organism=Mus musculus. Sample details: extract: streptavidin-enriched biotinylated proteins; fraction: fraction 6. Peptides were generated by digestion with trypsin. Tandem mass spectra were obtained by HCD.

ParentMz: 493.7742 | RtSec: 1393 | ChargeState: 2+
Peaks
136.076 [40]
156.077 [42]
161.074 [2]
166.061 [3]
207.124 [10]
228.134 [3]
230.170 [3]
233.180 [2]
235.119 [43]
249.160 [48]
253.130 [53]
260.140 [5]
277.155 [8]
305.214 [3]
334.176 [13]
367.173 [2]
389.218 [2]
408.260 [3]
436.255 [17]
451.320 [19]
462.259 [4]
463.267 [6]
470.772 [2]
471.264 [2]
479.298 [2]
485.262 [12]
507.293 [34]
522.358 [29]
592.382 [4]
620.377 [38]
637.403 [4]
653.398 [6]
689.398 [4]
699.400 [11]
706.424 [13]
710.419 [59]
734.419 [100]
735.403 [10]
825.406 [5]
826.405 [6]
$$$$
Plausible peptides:
1. [TMTpro]-MAGLGHP (possible, 45%)
2. [TMTpro]-MALGGHP (unlikely, 20%)
The order of two neighbouring residues is in doubt.
Neutral mass: 985.534 Da
Fragment matches (best match):
228.13  int(GLG)
235.12  y2-18
253.13  y2
305.21  tag ion
408.26  a1
436.26  b1
479.30  a2
485.26  parent-17(2+)
507.29  b2
706.42  a5
734.42  b5